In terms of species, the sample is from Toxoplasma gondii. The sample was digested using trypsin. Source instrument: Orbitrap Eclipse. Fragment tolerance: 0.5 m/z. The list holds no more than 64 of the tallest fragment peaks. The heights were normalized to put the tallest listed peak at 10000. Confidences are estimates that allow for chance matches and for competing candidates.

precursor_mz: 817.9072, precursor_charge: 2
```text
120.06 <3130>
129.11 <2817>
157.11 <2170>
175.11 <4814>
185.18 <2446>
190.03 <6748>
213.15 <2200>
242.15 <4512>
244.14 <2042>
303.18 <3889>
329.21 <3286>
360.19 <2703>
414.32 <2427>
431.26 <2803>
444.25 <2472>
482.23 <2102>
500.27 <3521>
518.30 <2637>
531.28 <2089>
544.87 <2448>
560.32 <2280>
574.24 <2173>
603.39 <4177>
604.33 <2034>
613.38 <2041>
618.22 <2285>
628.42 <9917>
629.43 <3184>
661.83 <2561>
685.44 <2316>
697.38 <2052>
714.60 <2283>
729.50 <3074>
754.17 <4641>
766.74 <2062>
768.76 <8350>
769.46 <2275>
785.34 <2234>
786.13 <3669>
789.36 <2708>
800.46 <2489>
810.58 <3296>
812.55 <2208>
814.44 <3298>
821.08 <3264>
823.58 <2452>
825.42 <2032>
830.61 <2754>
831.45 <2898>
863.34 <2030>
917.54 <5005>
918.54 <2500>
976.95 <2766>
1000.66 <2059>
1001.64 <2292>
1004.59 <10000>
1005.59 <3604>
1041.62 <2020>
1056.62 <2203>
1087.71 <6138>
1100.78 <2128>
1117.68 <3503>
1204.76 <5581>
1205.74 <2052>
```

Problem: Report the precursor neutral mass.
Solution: 1633.800 Da. Working: subtract the proton mass 1.00728 from the m/z, then multiply by 2.

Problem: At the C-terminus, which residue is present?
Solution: Arginine (R).

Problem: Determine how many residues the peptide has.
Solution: A total of 15 residues.

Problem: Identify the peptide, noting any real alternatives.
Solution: [Acetyl]-M[Oxidation]LQSLSSTTPSPTAR
Reliability: near certain

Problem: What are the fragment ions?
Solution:
  175.11 y1
  444.25 y4
  531.28 y5
  628.42 y6
  729.50 y7
  830.61 y8
  917.54 y9
  1004.59 y10
  1117.68 y11
  1204.76 y12
  190.03 b1
  303.18 b2
  431.26 b3
  518.30 b4
  157.11 y1-H2O
  714.60 y14-H2O++
  414.32 b3-NH3
  500.27 b4-H2O
  613.38 b5-H2O
  629.43 y6 iso1
  918.54 y9 iso1
  1005.59 y10 iso1
  1205.74 y12 iso1

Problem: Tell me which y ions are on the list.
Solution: y1, y4, y5, y6, y7, y8, y9, y10, y11 and y12.

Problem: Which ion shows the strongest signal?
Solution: m/z 1004.59 = y10; the last 10 residues (SSTTPSPTAR), charge 1+.